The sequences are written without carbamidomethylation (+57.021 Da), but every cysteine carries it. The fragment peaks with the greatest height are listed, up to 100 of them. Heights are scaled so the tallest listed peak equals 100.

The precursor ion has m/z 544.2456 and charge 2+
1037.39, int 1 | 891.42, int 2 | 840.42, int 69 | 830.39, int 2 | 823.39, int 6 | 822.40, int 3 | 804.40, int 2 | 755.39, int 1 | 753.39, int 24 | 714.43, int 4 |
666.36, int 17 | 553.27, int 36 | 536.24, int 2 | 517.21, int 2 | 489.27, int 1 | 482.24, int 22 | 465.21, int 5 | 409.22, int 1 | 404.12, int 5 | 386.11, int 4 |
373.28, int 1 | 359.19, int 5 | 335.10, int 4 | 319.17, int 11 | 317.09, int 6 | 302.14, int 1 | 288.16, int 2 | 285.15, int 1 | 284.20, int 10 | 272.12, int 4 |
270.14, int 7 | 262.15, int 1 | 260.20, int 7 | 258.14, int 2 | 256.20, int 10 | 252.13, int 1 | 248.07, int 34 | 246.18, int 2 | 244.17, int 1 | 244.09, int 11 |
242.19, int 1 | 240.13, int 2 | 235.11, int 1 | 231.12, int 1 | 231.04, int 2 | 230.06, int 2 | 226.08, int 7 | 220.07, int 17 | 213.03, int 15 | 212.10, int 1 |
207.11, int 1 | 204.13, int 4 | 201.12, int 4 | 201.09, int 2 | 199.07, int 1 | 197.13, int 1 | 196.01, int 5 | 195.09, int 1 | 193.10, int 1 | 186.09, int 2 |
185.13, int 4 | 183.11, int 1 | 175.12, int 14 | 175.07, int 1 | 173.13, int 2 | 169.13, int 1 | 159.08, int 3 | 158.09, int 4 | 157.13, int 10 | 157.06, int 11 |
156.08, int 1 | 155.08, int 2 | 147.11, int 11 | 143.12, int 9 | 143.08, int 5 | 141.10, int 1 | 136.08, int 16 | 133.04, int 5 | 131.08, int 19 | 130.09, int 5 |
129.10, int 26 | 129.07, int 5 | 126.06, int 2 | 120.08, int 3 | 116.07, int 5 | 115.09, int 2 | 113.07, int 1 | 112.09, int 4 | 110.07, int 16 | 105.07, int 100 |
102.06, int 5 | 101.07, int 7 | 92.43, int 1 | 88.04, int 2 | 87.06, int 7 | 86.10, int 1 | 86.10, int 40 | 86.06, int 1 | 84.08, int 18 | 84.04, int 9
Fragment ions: y1 175.12, y2 262.15, y3 319.17, y4 482.24, y5 553.27, y6 666.36, y7 753.39, y8 840.42, b2 248.07, b3 335.10, y1-NH3 158.09, y3-NH3 302.14, y4-NH3 465.21, y5-NH3 536.24, y8-NH3 823.39, b2-H2O 230.06, b3-H2O 317.09, b4-H2O 404.12, b5-H2O 517.21, a2 220.07, internal SS-H2O 157.06, internal LA-CO 157.13, internal SL-CO 173.13, internal SS 175.07, internal SL-H2O 183.11, internal LA 185.13, internal SL 201.12, internal AY-CO 207.11, internal AY 235.11, internal SSL-H2O 270.14, internal SSL 288.16, internal SSLA 359.19, imm L/I 86.10, imm R-NH3 112.09, imm C(cam) 133.04, imm Y 136.08
Potential peptides:
1. SCSSLAYGSR (99%)
Modifications: only the fixed ones | Theoretical neutral mass: 1086.4764 Da | Precursor error: +0.2 ppm | Order not fixed by the main ion series: S1-C2

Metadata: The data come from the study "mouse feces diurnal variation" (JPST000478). This sample is of Mus musculus origin. The study examines diurnal variation of the mouse fecal metaproteome. Feces were collected at several time points of the day (T1–T3) on several days (D1–D3), apparently from several mice, and analysed by shotgun proteomics. Experimental condition: material: feces. Enzyme used for proteolysis: trypsin. The mass spectrometer used for acquisition was Q Exactive.